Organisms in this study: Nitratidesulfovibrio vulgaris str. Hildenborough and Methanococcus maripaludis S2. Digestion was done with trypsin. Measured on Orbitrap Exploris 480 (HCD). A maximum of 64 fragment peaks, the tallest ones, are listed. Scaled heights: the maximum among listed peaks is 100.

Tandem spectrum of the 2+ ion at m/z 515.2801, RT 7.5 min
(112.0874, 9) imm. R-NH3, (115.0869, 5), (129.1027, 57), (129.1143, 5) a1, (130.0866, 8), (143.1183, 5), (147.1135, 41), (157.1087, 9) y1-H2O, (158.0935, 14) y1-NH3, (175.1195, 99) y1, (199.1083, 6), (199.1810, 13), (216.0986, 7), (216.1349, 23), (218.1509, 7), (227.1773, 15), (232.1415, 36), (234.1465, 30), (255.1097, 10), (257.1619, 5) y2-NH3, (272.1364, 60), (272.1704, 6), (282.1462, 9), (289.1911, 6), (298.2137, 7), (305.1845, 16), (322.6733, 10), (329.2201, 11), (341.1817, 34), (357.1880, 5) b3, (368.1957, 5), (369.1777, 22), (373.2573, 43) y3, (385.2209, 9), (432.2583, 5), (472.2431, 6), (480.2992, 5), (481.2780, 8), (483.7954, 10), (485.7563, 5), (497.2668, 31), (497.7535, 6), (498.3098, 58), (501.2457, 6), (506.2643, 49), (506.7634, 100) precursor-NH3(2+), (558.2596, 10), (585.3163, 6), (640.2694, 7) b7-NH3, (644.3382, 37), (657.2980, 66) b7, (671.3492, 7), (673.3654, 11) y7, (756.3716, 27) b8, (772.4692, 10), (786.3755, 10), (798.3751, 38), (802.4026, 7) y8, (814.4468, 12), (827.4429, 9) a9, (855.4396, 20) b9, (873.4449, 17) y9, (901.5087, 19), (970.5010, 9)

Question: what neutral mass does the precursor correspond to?
1028.546 Da, obtained as 2 × (m/z − 1.00728).

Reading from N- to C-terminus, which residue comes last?
Arginine [R].

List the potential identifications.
{"RAEGGADVVR": "99%"}
Likely interfering peptide: SRDLGPGDGR [z=2] - y2 = 232.14 | y5 = 501.25 | y7 = 671.35 | y8 = 786.38 | b8 = 798.38